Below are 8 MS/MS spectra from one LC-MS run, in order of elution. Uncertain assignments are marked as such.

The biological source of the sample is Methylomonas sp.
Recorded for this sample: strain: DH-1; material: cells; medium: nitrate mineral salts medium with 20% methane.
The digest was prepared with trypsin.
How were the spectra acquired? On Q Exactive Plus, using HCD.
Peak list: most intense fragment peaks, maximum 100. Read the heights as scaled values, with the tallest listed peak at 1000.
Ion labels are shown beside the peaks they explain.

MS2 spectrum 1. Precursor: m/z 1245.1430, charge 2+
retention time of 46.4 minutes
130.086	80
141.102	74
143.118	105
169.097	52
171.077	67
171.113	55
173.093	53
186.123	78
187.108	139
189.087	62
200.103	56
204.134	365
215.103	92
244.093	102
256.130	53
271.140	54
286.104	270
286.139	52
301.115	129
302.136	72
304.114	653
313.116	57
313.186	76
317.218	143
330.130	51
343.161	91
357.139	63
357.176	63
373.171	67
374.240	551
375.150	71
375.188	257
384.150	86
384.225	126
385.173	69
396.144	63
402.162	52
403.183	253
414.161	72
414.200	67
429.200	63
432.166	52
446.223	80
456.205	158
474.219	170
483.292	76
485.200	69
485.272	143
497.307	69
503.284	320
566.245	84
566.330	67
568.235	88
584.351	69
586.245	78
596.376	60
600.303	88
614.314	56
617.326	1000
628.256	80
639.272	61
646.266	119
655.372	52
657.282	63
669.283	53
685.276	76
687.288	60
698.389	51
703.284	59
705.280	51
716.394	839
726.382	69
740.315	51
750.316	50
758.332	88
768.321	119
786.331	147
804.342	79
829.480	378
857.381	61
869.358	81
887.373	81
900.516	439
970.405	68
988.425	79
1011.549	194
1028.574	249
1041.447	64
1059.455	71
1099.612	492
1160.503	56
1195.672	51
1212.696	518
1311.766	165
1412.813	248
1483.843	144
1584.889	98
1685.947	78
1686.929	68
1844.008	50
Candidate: unknown

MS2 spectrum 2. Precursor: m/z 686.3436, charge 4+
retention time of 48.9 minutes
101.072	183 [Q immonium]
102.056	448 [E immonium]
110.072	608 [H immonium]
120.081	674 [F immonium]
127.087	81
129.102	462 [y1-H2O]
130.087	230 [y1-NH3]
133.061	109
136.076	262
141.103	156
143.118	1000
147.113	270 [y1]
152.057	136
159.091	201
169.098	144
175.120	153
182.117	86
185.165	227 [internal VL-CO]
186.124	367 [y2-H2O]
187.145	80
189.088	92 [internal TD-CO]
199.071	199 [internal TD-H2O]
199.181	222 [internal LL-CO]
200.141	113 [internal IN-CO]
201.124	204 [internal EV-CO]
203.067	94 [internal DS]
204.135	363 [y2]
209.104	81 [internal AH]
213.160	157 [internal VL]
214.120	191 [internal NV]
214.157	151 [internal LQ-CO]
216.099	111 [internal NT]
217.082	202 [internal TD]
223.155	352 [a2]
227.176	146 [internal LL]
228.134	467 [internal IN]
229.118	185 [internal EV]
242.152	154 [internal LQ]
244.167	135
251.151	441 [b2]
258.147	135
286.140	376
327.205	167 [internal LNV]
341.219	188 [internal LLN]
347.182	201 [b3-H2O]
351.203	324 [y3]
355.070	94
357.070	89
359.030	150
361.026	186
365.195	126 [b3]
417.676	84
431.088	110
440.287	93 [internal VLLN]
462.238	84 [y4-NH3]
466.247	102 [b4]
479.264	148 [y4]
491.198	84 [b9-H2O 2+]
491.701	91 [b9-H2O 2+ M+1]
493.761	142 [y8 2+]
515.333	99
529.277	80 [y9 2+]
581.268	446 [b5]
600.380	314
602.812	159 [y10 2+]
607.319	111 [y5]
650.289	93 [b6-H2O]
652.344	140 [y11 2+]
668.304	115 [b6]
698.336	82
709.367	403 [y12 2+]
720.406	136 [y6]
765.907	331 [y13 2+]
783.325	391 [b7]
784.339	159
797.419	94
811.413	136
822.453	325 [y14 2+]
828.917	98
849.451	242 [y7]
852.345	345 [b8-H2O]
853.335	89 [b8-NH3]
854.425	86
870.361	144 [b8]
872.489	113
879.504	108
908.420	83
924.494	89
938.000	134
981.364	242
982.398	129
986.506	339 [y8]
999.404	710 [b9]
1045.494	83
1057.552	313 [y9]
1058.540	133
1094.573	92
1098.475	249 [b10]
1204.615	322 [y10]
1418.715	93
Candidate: HINTDSDSEVLLNVFAHELQQFGK via the M+1 peak
Assignment confidence: secure, 99%
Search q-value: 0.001 | Protein match: Amidophosphoribosyltransferase (purF, A0A177N479) | Location: 121-144

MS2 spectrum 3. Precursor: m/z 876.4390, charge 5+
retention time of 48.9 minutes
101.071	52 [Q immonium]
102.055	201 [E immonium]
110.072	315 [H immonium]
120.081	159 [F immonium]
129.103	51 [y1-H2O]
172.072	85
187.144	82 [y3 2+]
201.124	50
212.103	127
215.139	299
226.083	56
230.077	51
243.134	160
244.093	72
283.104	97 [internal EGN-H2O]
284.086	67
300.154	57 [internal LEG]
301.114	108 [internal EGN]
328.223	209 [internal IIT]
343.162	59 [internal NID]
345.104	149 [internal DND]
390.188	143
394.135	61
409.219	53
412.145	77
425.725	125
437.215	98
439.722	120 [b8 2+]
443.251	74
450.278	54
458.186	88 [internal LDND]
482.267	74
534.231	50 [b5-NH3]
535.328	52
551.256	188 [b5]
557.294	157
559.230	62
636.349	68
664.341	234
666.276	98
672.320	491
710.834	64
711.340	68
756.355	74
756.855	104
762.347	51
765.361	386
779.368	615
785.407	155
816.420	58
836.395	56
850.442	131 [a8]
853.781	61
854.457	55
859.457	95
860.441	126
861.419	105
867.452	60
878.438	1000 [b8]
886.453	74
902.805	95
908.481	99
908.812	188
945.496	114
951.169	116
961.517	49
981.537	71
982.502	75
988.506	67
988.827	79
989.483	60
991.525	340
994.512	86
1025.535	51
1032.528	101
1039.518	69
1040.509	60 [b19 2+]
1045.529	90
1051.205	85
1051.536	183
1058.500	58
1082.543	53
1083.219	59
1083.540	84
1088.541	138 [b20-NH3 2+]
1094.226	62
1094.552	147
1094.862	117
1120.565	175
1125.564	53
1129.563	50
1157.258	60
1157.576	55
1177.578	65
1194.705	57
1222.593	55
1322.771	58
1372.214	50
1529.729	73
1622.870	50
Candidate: GEHNIDVLEGNEQFINAAKIITHPNFNGNTLDNDIM[Oxidation]LIK
Assignment confidence: uncertain, 50%
Alternative assignments: GEHNIDVLEGNEQFINAAKIITH[Oxidation]PNFNGNTLDNDIMLIK (outside chance, 5%)
The doubt is over which residue is modified.

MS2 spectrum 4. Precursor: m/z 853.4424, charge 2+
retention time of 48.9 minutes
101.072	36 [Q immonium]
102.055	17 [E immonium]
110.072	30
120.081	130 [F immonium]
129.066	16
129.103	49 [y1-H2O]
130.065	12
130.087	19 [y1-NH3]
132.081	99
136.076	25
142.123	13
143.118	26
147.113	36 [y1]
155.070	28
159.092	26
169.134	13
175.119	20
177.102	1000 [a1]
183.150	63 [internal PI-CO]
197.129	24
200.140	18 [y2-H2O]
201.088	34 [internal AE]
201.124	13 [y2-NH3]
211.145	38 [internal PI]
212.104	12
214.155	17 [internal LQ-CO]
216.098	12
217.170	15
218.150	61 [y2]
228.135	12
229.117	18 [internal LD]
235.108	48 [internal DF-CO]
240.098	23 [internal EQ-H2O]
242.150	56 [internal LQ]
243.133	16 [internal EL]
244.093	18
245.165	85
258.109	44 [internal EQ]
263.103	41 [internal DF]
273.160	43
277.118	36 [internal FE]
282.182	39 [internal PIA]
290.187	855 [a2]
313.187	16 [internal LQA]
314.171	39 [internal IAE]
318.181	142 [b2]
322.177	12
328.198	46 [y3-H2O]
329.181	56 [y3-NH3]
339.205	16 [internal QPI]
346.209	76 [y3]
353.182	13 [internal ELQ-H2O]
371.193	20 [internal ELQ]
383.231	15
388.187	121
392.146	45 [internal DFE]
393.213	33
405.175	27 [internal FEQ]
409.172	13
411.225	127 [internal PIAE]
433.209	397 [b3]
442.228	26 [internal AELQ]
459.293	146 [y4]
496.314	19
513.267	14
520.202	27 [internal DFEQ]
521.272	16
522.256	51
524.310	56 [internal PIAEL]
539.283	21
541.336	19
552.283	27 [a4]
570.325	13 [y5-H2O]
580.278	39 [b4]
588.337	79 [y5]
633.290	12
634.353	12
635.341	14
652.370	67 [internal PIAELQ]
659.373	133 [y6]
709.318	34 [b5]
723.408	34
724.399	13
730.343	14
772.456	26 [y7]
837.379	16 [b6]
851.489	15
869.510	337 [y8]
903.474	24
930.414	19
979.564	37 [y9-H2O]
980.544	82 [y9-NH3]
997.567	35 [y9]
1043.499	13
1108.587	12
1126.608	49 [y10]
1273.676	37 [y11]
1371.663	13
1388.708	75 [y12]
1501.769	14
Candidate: [Carbamidomethyl]-FLDFEQPIAELQAK
Assignment confidence: favoured, 75%

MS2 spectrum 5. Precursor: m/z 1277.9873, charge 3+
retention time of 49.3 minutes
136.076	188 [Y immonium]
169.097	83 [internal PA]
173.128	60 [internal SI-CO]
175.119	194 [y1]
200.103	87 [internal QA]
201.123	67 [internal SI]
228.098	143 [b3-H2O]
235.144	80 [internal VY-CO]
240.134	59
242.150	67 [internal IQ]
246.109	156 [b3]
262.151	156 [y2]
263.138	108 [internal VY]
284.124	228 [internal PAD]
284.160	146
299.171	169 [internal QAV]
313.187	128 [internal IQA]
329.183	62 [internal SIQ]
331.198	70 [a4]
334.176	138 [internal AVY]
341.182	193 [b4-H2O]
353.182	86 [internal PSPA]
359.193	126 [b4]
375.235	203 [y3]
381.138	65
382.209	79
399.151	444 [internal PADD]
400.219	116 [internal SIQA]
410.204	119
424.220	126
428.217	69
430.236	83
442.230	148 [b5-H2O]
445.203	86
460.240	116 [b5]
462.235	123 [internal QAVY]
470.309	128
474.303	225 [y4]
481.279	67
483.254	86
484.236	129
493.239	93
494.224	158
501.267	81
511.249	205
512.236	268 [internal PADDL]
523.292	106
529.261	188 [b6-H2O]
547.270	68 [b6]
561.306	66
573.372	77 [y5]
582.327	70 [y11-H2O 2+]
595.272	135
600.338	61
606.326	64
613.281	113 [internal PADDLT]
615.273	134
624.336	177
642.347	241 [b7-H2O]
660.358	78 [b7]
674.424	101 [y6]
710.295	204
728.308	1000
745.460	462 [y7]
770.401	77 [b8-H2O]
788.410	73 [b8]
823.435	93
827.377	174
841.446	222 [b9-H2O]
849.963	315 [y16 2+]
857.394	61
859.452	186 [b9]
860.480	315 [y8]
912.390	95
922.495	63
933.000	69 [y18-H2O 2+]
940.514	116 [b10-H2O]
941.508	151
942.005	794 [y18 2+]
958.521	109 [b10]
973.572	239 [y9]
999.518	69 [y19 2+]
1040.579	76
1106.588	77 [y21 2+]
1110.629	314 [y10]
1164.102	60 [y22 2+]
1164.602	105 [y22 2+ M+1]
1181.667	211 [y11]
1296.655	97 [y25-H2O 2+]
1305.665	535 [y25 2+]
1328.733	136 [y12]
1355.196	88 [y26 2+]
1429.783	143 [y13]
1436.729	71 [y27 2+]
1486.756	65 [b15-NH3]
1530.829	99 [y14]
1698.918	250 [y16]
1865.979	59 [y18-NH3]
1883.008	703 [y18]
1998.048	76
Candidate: TGSITSIQAVYVPADDLTDPSPATTFAHLDATVVLSR via the M+2 peak
Assignment confidence: secure, 99%
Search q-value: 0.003

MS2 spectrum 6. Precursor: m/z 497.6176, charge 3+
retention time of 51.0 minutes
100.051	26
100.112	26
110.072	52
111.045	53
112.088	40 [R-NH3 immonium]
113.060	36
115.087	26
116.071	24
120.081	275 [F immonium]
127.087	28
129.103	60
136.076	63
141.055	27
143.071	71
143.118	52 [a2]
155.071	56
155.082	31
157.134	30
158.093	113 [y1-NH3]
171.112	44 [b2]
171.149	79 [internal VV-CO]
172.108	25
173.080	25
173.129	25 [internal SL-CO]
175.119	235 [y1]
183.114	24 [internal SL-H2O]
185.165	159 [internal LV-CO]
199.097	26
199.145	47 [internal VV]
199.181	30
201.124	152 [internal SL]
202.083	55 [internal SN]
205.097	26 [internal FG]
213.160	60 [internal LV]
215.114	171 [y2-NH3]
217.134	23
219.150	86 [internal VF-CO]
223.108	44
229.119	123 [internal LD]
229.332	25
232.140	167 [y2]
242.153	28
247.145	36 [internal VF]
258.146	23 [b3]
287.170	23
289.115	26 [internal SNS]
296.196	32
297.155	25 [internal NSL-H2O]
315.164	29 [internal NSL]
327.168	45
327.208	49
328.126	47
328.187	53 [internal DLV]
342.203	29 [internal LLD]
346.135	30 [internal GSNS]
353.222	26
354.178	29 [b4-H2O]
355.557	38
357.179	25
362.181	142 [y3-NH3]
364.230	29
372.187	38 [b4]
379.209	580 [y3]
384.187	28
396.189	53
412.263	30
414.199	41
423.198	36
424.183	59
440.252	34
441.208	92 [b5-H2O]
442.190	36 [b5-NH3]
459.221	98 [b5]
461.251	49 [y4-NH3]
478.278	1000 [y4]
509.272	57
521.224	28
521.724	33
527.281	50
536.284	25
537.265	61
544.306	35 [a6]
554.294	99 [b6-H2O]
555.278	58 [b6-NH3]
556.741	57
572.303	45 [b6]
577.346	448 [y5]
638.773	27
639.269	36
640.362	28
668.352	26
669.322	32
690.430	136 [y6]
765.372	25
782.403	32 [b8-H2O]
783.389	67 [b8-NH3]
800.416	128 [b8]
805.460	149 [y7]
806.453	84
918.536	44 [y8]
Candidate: LGSNSLLDLVVFGR via the M+1 peak
Assignment confidence: secure, 99%
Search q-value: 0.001

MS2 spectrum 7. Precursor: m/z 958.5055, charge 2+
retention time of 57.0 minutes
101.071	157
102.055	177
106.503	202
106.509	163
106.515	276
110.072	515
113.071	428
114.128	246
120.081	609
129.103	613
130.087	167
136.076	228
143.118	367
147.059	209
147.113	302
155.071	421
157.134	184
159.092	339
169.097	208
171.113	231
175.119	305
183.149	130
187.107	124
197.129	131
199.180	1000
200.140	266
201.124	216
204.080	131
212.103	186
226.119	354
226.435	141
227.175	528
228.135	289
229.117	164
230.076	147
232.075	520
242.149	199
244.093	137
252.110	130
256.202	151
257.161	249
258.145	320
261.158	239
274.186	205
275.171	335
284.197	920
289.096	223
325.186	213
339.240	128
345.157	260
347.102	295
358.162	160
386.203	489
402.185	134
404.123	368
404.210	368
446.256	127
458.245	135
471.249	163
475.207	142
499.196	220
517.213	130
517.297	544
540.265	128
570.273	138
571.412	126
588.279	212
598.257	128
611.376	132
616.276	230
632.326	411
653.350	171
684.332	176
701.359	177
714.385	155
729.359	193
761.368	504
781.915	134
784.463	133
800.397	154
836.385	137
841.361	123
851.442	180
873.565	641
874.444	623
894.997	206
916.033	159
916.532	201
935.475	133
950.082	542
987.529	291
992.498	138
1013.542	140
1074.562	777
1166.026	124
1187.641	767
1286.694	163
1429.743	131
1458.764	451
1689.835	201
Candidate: no confident match

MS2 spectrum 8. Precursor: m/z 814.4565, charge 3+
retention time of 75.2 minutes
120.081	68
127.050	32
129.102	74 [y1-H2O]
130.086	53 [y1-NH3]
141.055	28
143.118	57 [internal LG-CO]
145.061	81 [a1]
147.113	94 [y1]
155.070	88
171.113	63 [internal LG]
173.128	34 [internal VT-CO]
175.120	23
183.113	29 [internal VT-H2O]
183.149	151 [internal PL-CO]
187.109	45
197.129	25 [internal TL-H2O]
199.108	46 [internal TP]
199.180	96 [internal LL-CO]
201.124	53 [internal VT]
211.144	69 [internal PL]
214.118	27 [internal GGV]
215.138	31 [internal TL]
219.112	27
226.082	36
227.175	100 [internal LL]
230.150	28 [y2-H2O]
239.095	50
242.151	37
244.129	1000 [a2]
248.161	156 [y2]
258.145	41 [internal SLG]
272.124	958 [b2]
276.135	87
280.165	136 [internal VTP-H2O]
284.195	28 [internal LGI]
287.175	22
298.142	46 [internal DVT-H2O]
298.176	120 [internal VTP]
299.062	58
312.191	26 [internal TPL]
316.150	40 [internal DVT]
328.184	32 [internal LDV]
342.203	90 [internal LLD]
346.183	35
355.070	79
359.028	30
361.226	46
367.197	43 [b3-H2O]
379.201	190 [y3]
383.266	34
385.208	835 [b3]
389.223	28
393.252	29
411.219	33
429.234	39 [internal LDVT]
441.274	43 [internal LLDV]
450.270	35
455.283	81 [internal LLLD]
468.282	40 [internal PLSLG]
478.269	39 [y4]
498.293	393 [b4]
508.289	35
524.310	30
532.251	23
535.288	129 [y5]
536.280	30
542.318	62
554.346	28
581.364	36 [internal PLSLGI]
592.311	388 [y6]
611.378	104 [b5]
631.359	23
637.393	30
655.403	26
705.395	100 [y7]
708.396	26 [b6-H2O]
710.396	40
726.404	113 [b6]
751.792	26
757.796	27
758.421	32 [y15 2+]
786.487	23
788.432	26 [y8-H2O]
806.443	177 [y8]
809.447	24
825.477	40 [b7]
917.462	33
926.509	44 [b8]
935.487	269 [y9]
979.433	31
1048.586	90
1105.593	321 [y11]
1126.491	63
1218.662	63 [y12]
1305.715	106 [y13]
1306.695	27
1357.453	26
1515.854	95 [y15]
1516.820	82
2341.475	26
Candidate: [Carbamidomethyl]-DVLLLDVTPLSLGIETLGGVMTK
Assignment confidence: favoured, 70%